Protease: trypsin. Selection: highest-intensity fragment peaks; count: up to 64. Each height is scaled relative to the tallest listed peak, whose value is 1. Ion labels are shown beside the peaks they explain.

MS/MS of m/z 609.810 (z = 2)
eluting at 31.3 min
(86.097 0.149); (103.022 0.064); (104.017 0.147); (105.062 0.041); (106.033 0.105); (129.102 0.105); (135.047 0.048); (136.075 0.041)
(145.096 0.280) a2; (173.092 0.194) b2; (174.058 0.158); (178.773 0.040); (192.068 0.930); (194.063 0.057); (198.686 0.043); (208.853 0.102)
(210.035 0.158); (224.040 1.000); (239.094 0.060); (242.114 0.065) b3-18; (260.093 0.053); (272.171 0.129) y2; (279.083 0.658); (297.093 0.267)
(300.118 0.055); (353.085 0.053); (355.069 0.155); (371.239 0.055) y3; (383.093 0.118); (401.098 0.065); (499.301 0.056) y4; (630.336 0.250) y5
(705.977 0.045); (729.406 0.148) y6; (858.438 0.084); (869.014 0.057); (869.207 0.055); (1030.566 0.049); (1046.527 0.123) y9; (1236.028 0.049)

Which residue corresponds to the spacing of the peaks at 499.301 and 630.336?
Between the peaks lies a gap of 131.035, matching methionine (M), for which the residue mass is 131.040.

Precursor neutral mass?
Using (m/z − 1.00728) × 2, the mass is 1217.605 Da.

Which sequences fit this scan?
  TASTEVMQVPR | almost certain

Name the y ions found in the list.
y2, y3, y4, y5, y6 and y9.

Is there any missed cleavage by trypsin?
No missed cleavages.

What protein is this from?
Armadillo repeat-containing X-linked protein 2 (Armcx2, Q6A058), residues 351 to 361.

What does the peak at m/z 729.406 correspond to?
The ion y6 accounts for m/z 729.406: the last 6 residues (VMQVPR), charge 1+.